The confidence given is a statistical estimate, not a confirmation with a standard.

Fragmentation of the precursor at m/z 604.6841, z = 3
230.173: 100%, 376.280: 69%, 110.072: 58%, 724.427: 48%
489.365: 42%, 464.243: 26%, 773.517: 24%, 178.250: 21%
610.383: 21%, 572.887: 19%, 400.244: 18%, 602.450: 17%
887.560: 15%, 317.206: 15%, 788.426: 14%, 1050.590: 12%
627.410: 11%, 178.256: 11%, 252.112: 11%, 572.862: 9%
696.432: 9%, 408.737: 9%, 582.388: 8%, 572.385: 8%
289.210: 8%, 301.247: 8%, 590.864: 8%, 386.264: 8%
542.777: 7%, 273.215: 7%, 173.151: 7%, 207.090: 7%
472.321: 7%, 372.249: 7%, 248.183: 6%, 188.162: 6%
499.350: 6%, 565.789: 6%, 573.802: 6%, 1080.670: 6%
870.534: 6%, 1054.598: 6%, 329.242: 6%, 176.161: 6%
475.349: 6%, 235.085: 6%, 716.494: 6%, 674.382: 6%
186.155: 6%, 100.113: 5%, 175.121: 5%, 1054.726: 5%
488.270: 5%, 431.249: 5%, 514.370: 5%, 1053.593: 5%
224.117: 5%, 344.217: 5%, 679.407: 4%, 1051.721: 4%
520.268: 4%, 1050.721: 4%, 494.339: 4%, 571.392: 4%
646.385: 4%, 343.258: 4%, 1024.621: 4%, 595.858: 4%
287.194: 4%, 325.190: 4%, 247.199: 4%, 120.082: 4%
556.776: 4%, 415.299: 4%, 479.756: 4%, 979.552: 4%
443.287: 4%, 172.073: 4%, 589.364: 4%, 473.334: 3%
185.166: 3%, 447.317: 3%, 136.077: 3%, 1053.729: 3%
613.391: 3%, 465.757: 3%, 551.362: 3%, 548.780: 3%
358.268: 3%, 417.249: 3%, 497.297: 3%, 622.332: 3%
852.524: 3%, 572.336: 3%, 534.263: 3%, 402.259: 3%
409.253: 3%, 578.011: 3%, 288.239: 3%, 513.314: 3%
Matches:
  [TMT6plex]-SM[Oxidation]PLNHNGNLIK[TMT6plex], 99%
PTMs: a TMT 6/10/11-plex tag on the N-terminus, oxidation on M2 and a TMT 6/10/11-plex tag on K12 | Calculated monoisotopic mass: 1811.0129 Da | Precursor error: +9.7 ppm | Matched intensity: 54% | Measured neutral mass: 1811.030 Da | Specificity: one end was not made by the enzyme
Ions assigned: 110.072 = Imm-H | 230.173 = cleaved tag | 289.210 = a1 | 317.206 = b1 | 325.190 = internal PLN | 358.268 = y1-H2O | 376.280 = y1 | 400.244 = b2-CH4SO | 464.243 = b2 | 489.365 = y2 | 497.297 = b3-CH4SO | 520.268 = b7^2 | 548.780 = b8^2 | 602.450 = y3 | 610.383 = b4-CH4SO | 646.385 = a4 | 674.382 = b4 | 716.494 = y4 | 724.427 = b5-CH4SO | 773.517 = y5 | 788.426 = b5 | 870.534 = y6-NH3 | 887.560 = y6 | 1024.621 = y7

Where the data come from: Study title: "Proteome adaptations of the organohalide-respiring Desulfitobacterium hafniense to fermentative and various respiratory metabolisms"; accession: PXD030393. Taxonomy: Desulfitobacterium hafniense DCB-2. Conditions of this sample: strain: DCB-2; material: cells; extract: OFF-Gel peptide fraction; fraction: 12. Proteins were proteolysed with trypsin. Spectra were acquired by HCD fragmentation; the instrument was Orbitrap Fusion Lumos.